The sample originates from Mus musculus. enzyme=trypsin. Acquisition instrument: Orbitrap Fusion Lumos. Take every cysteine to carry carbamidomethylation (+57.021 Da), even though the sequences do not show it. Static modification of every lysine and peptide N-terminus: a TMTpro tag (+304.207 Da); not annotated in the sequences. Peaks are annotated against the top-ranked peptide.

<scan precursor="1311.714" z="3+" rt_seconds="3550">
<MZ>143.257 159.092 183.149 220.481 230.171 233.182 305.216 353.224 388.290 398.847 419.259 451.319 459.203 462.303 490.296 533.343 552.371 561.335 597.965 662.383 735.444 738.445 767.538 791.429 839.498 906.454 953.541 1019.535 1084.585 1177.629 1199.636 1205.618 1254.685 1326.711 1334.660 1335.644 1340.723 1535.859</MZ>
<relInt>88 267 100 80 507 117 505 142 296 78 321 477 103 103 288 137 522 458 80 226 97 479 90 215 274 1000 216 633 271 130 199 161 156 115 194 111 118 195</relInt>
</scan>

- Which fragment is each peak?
  159.09 (W immonium), 305.22 (tag ion), 419.26 (b1), 451.32 (y1), 462.30 (a2), 490.30 (b2), 533.34 (a3), 552.37 (y2), 561.34 (b3), 662.38 (b4), 738.45 (y3), 791.43 (b5), 839.50 (y4), 906.45 (b6), 953.54 (y5), 1019.54 (b7), 1084.59 (y6), 1177.63 (a8), 1199.64 (b17 2+), 1205.62 (b8), 1254.69 (y8), 1334.66 (b9), 1535.86 (y11)

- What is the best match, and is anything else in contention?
  #1 NAATEDLWESLESASGKPIAAVMNTWTK: good

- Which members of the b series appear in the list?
  b1, b2, b3, b4, b5, b6, b7, b8, b9 and b17.

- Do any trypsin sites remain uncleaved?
  No, none.